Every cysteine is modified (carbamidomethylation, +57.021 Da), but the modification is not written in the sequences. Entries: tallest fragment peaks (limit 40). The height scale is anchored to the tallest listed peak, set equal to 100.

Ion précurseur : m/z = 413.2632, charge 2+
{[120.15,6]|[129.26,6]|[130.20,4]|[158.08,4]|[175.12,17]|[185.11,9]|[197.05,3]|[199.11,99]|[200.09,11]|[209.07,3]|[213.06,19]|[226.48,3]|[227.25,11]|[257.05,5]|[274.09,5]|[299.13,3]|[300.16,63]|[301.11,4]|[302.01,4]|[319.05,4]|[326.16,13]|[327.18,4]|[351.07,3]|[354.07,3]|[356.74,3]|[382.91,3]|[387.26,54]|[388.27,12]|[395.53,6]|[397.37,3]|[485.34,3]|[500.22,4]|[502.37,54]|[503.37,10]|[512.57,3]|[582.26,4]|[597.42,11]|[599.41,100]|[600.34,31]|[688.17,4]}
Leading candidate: LIPDIVR
Posterior probability: 90%
Other contenders: LIPDLVR (prob. 5%)
Modifications: none; Chemical formula: C38H68N10O10; Theoretical neutral mass: 824.5120 Da; Precursor mass error: -0.2 ppm; Neutral mass: 824.512 Da
Ion assignments under the best match: 599.41 y5, 199.11 a2, 300.16 y5^2, 502.37 y4, 387.26 y3, 600.34 y5 M+1, 175.12 y1, 388.27 y3 M+1, 227.25 b2, 503.37 y4 M+1, 274.09 y2, 158.08 y1-NH3, 582.26 y5-NH3, 485.34 y4-NH3, 356.74 y6^2

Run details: Source species: Methylorubrum extorquens PA1. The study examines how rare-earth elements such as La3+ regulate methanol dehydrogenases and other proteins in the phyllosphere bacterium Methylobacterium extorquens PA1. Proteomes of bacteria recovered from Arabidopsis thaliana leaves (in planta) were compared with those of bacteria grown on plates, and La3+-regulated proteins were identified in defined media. The proteins were cleaved with trypsin. The spectra come from Orbitrap Fusion, and fragmentation was by HCD. Fragment m/z values are accurate only to about 0.5.